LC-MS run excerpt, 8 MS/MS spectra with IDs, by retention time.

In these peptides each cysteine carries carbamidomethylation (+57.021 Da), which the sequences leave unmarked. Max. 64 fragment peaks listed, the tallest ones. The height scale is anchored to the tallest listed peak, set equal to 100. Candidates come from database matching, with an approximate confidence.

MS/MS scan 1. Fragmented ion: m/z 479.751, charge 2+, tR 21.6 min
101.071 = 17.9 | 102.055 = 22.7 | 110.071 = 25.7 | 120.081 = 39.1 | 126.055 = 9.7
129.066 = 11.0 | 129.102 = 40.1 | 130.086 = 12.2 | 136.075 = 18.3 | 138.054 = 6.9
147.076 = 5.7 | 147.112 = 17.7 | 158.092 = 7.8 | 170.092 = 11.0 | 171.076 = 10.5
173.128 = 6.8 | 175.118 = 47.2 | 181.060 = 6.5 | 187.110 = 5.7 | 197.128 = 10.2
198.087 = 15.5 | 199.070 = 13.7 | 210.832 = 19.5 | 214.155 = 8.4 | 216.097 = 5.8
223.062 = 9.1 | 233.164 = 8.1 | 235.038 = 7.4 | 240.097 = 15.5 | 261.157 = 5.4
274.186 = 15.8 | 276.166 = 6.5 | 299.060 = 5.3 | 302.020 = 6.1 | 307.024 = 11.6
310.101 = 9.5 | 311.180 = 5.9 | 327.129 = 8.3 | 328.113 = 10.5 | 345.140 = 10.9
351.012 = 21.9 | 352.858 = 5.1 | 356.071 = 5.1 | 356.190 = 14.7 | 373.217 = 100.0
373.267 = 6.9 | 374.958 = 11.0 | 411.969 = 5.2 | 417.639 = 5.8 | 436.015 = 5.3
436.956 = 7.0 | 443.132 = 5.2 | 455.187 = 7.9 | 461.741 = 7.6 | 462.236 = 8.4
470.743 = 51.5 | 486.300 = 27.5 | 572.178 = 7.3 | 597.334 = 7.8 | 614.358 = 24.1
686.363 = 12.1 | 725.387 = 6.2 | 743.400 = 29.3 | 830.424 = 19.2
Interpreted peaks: 373.217 = y3, 470.743 = prec-H2O^2, 175.118 = y1, 743.400 = y6, 486.300 = y4, 614.358 = y5, 102.055 = E immonium, 830.424 = y7, 101.071 = a1, 198.087 = b2-H2O, 356.190 = y3-NH3, 199.070 = b2-NH3, 345.140 = b3, 328.113 = b3-NH3, 327.129 = b3-H2O, 455.187 = b4-H2O, 597.334 = y5-NH3, 158.092 = y1-NH3, 276.166 = y2, 725.387 = y6-H2O, 216.097 = b2
Interpretation: QSEQLPTR, very strong
Theoretical neutral mass: 957.4880 Da

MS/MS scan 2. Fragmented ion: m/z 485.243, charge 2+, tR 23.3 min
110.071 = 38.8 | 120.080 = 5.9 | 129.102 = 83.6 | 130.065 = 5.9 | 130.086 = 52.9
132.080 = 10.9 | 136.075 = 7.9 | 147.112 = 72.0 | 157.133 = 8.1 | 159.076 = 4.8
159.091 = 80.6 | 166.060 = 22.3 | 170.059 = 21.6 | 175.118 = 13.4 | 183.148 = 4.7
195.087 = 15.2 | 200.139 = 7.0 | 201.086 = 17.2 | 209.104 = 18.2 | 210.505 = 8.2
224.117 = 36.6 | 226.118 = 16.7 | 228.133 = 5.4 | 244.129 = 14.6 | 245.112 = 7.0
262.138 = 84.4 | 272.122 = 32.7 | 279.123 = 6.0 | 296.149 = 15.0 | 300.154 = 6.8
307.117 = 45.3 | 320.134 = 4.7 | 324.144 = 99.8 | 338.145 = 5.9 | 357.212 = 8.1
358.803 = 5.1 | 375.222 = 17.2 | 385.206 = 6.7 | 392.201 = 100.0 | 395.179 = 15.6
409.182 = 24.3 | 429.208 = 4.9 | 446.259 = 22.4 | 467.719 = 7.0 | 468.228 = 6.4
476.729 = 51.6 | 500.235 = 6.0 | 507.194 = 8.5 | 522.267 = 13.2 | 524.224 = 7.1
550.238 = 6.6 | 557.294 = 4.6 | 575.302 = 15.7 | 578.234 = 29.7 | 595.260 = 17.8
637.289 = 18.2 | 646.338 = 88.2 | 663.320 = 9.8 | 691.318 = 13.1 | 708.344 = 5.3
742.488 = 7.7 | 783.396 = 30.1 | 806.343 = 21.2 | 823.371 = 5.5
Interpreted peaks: 392.201 = y7^2, 324.144 = b2, 646.338 = y6, 262.138 = y2, 129.102 = y1-H2O, 159.091 = W immonium, 147.112 = y1, 130.086 = y1-NH3, 476.729 = prec-NH3^2, 110.071 = H immonium, 272.122 = int. AEA, 783.396 = y7, 409.182 = int. HAEA, 446.259 = y4, 209.104 = int. HA, 595.260 = b5, 201.086 = int. AE, 375.222 = y3, 575.302 = y5, 395.179 = b3, 296.149 = a2, 244.129 = y2-H2O, 357.212 = y3-H2O, 524.224 = b4, 245.112 = y2-NH3, 300.154 = int. AID, 385.206 = int. AEAI, 338.145 = int. HAE, 823.371 = b7, 708.344 = b6, 320.134 = int. HAE-H2O, 557.294 = y5-H2O
Interpretation: WHAEAIDK, very strong
Theoretical neutral mass: 968.4716 Da

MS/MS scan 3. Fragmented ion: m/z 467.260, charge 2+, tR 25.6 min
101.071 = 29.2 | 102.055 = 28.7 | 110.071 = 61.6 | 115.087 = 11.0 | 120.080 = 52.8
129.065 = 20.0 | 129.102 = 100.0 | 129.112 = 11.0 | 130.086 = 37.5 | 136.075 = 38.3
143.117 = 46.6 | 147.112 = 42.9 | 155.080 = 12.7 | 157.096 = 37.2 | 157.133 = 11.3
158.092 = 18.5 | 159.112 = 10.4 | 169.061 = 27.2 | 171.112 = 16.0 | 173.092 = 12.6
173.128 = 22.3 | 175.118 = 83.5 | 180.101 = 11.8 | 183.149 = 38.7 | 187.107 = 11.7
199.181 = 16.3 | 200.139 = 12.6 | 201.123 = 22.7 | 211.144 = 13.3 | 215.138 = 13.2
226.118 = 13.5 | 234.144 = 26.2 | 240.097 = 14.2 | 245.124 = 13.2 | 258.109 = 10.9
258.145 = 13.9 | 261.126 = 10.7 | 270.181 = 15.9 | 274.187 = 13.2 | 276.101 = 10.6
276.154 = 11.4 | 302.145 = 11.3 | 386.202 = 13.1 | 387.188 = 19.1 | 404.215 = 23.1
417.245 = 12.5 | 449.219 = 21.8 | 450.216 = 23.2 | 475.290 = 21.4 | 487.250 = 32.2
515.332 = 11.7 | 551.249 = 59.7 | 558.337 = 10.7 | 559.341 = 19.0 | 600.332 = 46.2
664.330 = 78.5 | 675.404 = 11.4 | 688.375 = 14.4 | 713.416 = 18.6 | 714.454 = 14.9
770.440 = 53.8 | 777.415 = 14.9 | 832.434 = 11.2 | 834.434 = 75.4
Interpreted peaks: 129.102 = a2, 664.330 = y5, 834.434 = y7, 551.249 = y4, 770.440 = y7-CH4SO, 600.332 = y5-CH4SO, 147.112 = y1, 130.086 = y1-NH3, 157.096 = b2, 487.250 = y4-CH4SO, 101.071 = Q immonium, 102.055 = E immonium, 404.215 = y3, 387.188 = y3-NH3, 713.416 = y6-CH4SO, 270.181 = b3, 777.415 = y6, 258.145 = y2-H2O, 386.202 = y3-H2O, 276.154 = y2
Interpretation: VGIIM(+15.99)QEK, strong
Theoretical neutral mass: 932.5001 Da

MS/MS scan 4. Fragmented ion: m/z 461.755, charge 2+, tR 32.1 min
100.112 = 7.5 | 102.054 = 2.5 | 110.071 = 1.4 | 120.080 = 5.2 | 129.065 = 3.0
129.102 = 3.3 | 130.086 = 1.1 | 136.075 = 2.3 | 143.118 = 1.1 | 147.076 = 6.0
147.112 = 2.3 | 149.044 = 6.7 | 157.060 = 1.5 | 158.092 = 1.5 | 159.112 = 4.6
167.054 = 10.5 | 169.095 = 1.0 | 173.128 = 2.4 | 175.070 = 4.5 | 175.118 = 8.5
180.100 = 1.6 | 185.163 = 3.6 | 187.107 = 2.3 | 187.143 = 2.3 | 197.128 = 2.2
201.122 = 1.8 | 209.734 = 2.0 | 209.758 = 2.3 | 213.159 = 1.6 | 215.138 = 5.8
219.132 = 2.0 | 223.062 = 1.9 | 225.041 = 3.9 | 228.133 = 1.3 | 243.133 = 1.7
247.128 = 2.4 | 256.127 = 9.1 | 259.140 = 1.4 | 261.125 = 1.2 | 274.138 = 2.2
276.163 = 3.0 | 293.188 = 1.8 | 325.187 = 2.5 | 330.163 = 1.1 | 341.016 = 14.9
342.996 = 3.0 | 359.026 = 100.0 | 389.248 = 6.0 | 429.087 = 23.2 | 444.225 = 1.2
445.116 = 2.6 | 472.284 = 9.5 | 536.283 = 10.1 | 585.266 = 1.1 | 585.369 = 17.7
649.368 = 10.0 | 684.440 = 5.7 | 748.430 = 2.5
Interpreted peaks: 585.369 = y5-CH4SO, 536.283 = y4, 649.368 = y5, 472.284 = y4-CH4SO, 256.127 = b3-H2O, 175.118 = y1, 147.076 = a2, 389.248 = y3, 684.440 = y6-CH4SO, 175.070 = b2, 276.163 = y2, 748.430 = y6, 325.187 = y5^2, 274.138 = b3, 293.188 = y5-CH4SO^2, 157.060 = b2-H2O, 158.092 = y1-NH3, 259.140 = y2-NH3
Interpretation: SSVLM(+15.99)ITR, very strong
Theoretical neutral mass: 921.4954 Da

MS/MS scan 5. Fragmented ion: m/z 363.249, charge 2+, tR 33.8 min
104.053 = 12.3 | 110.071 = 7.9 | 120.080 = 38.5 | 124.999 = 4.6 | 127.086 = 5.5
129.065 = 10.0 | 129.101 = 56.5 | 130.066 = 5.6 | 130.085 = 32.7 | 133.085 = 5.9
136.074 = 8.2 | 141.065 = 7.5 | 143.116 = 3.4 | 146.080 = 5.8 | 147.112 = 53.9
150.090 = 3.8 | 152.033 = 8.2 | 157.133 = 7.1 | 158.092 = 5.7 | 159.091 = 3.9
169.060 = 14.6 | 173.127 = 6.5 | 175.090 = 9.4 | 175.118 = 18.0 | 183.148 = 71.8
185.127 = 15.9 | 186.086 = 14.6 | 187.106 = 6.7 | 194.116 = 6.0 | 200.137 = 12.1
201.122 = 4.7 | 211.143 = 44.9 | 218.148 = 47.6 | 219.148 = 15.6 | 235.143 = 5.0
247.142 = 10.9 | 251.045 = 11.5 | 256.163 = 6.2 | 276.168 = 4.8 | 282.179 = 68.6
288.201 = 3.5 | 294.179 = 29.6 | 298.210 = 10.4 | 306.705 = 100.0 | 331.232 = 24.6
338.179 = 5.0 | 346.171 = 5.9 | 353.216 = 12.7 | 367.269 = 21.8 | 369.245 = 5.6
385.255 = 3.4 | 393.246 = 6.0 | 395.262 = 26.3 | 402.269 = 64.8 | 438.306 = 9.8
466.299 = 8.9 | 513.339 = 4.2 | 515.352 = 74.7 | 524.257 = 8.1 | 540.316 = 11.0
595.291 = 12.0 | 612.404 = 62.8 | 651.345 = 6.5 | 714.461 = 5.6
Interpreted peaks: 306.705 = y6^2, 515.352 = y5, 183.148 = a2, 282.179 = int. PLA, 402.269 = y4, 612.404 = y6, 129.101 = y1-H2O, 147.112 = y1, 218.148 = y2, 211.143 = b2, 130.085 = y1-NH3, 395.262 = b4, 331.232 = y3, 367.269 = a4, 185.127 = int. LA, 200.137 = y2-H2O, 298.210 = int. LAI, 466.299 = int. PLAIA, 157.133 = int. LA-CO, 256.163 = int. AIA, 369.245 = int. LAIA, 201.122 = y2-NH3
Interpretation: LPLAIAK, very strong
Theoretical neutral mass: 724.4847 Da

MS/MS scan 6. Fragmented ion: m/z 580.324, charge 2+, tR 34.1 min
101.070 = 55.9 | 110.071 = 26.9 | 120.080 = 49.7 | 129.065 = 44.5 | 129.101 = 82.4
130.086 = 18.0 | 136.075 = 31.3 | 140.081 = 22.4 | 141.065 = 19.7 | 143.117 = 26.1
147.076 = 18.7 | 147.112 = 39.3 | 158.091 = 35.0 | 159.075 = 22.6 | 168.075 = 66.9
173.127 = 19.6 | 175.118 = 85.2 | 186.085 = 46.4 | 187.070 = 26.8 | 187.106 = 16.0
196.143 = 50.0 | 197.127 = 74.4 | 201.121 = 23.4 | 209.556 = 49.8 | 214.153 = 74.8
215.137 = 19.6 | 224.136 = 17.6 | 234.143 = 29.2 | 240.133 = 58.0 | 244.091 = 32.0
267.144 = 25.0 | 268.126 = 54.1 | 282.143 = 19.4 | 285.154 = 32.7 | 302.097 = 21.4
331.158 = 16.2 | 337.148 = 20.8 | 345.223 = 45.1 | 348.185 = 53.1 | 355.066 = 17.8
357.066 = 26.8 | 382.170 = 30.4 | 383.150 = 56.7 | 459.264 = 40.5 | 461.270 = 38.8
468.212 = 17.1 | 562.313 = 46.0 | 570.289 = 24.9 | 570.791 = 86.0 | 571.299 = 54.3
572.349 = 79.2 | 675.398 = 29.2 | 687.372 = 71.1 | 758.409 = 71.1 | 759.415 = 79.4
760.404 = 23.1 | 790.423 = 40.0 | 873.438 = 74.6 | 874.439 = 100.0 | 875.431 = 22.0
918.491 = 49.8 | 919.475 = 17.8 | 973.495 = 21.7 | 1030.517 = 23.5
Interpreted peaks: 129.101 = y1-H2O, 214.153 = a2, 101.070 = a1, 348.185 = y3, 918.491 = y9, 562.313 = y5, 790.423 = y7, 147.112 = y1, 461.270 = y4, 244.091 = int. GAD, 675.398 = y6, 234.143 = y2, 282.143 = b3-NH3, 130.086 = y1-NH3, 224.136 = b2-H2O, 331.158 = y3-NH3
Interpretation: QIGADLTINSK, strong
Theoretical neutral mass: 1158.6245 Da
Probable second peptide in the scan: QGVDADINGLR, charge 2, m/z 579.30; its peaks: 175.118 = y1, 186.085 = b2, 285.154 = b3, 345.223 = y3, 459.264 = y4, 572.349 = y5, 687.372 = y6, 758.409 = y7, 873.438 = y8

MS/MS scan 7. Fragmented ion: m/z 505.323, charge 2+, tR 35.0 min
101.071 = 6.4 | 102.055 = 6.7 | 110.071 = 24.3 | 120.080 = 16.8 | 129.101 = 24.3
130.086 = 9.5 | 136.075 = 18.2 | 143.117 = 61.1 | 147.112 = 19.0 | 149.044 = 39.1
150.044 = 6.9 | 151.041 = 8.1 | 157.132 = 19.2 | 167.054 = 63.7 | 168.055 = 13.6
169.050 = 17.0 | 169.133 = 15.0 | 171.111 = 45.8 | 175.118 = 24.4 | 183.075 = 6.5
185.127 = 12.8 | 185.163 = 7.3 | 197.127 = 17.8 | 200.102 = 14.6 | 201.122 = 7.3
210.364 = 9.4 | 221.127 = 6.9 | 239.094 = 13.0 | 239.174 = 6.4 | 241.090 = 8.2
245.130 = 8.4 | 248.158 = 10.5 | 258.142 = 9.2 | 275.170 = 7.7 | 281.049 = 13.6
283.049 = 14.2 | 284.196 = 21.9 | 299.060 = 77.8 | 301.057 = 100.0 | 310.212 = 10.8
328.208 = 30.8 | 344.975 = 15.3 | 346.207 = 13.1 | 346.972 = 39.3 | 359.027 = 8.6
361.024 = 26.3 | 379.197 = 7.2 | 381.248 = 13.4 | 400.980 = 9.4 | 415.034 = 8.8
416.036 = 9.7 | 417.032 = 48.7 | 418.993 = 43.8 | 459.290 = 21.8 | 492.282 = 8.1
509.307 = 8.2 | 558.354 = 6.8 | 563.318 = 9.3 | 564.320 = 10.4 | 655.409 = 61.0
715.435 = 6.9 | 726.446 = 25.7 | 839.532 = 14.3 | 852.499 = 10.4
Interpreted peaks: 143.117 = a2, 655.409 = y6, 171.111 = b2, 328.208 = y6^2, 726.446 = y7, 129.101 = y1-H2O, 284.196 = b3, 459.290 = y4, 147.112 = y1, 839.532 = y8, 381.248 = int. VIAP, 346.207 = y3, 310.212 = int. PVL, 130.086 = y1-NH3, 258.142 = y2-NH3, 509.307 = int. PVLAQ, 275.170 = y2, 558.354 = y5, 101.071 = Q immonium
Interpretation: AVIAPVLAQK, very strong
Theoretical neutral mass: 1008.6332 Da

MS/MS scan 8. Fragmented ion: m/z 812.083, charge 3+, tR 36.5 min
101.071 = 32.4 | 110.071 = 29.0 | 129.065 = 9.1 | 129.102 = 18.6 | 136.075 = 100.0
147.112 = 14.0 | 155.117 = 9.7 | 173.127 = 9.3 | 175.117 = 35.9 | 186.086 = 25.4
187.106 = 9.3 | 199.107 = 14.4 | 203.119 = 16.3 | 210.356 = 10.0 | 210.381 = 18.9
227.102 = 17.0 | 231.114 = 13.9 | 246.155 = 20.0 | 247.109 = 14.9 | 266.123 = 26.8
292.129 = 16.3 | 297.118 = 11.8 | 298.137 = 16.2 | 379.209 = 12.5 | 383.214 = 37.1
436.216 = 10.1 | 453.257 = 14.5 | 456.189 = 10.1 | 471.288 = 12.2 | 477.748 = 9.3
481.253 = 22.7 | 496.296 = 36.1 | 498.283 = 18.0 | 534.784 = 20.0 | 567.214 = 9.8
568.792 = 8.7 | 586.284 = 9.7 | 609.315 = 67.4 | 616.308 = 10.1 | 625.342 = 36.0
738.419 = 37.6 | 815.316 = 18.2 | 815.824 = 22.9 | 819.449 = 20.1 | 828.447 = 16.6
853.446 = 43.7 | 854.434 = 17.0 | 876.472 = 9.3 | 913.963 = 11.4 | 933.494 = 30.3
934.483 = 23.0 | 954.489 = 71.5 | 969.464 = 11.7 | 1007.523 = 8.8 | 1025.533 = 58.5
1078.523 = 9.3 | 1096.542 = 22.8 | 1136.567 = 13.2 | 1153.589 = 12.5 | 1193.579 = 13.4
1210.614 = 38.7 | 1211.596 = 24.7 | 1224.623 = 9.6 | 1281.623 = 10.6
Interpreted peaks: 136.075 = Y immonium, 954.489 = y8, 609.315 = b5, 1025.533 = y9, 853.446 = y7, 1210.614 = y11, 738.419 = y6, 383.214 = y3, 496.296 = y4, 625.342 = y5, 175.117 = y1, 101.071 = Q immonium, 933.494 = b9, 110.071 = H immonium, 266.123 = int. HQ, 186.086 = int. QG, 1096.542 = b10, 481.253 = b4, 819.449 = b7, 246.155 = y2, 292.129 = int. YQ, 203.119 = a2, 231.114 = b2, 1193.579 = y11-NH3, 1136.567 = y10-NH3, 1153.589 = y10, 379.209 = int. IHQ, 1281.623 = b12, 616.308 = int. PLGGYQ, 1224.623 = b11, 876.472 = b8, 477.748 = y8^2, 1078.523 = b10-H2O, 1007.523 = y9-H2O, 568.792 = y10-NH3^2
Interpretation: VMIHQPLGGYQGQATDIEIHAR, very strong
Theoretical neutral mass: 2433.2223 Da

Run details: enzyme=trypsin. Instrument for these spectra: Q Exactive HF-X.